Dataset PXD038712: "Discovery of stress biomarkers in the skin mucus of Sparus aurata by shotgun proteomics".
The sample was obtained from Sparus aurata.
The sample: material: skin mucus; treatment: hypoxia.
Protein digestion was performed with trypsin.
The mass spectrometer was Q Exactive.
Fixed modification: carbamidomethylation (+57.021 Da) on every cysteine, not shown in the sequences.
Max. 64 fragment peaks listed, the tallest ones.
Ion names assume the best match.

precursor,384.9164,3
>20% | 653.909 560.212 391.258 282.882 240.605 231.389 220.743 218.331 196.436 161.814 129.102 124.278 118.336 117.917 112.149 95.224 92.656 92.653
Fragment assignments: no ion series assigned
Ranking:
* KPNLQKLRR (0.60)
Observed mass: 1151.727 Da